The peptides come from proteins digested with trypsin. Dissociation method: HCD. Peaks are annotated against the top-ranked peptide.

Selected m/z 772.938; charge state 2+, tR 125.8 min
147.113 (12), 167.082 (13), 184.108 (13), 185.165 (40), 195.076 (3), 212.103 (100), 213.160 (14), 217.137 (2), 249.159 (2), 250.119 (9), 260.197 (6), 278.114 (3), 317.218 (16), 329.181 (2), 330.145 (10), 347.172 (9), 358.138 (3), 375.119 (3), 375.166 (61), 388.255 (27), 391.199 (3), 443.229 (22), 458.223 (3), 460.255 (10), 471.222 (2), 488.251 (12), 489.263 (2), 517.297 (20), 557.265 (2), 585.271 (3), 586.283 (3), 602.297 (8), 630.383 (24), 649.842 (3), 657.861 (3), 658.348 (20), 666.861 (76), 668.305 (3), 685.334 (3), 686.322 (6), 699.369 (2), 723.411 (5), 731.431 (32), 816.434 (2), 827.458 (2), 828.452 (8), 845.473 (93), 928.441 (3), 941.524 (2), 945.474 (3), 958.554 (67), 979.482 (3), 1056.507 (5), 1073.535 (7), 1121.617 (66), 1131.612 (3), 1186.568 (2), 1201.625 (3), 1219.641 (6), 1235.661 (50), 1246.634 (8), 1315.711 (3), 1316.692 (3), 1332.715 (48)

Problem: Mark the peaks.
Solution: 212.103 is int(PN), 845.473 is y_8, 666.861 is y_12++, 958.554 is y_9, 1121.617 is y_10, 375.166 is int(PNY), 1235.661 is y_11, 1332.715 is y_12, 185.165 is a_2, 731.431 is y_7, 388.255 is y_4, 630.383 is y_6, 517.297 is y_5, 658.348 is y_12-NH3++, 317.218 is y_3, 213.160 is b_2, 184.108 is int(PN-CO), 147.113 is y_1, 488.251 is int(LPNY), 250.119 is int(NY-CO), 602.297 is int(PNYLN), 828.452 is y_8-NH3, 260.197 is y_2, 278.114 is int(NY), 657.861 is y_12-H2O++, 458.223 is int(NTLE), 391.199 is int(NYL), 827.458 is y_8-H2O, 329.181 is int(LNT), 941.524 is y_9-NH3

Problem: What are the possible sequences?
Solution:
- VLPNYLNTLEAGLK - secure, 99%

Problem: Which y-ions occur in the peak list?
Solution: y1, y2, y3, y4, y5, y6, y7, y8, y9, y10, y11 and y12.

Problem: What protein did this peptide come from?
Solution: Gst protein (gst, Q6MHF5, Bdellovibrio bacteriovorus), residues 132 to 145.

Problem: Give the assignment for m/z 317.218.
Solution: That's y_3 at m/z 317.218, in other words the last 3 residues (GLK), charge 1+.